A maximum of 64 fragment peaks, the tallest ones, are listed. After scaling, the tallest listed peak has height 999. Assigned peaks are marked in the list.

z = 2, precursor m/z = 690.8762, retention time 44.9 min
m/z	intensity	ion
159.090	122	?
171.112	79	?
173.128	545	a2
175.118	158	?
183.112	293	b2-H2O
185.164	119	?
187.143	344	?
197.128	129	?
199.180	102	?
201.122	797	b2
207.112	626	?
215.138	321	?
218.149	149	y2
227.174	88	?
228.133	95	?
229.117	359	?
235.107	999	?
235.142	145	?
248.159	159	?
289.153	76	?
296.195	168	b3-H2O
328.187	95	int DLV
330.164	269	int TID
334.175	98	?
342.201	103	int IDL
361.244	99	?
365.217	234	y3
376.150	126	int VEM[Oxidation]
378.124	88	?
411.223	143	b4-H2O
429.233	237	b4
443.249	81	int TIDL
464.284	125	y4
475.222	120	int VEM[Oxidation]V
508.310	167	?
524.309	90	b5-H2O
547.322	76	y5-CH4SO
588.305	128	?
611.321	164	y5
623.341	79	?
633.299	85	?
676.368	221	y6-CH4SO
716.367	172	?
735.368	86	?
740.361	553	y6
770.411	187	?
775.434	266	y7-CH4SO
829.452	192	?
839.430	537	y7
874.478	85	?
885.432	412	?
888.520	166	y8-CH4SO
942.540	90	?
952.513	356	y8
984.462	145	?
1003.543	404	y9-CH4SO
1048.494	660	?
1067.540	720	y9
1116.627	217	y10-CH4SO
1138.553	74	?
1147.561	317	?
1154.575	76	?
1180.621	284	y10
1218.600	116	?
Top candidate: VTIDLVEM[Oxidation]VFAK (prob. 99%)
Modified residues: oxidation on M8
Elemental formula: C63H105N13O19S
Mass error: +0.6 ppm
Bonds covered: 9 of 11
Further peaks fit a co-eluting peptide: YAVYDFDFLTK (2+), giving 235.11 = b2, 248.16 = y2, 334.18 = b3, 361.24 = y3, 508.31 = y4, 623.34 = y5, 885.43 = y7, 1048.49 = y8, 1147.56 = y9, 1218.60 = y10

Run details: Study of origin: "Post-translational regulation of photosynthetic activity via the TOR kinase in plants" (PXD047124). The sample under study is from Nicotiana benthamiana. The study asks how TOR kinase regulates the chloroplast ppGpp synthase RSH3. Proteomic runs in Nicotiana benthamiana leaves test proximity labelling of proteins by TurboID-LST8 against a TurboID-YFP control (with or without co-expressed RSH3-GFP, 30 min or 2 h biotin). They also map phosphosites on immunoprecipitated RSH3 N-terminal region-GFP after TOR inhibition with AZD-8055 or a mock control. Conditions of this sample: material: leaf; treatment: biotin labelling; time: 2 h; extract: streptavidin enrichment of biotinylated proteins. The proteins underwent trypsin digestion. Instrument = Q Exactive; fragmentation = HCD.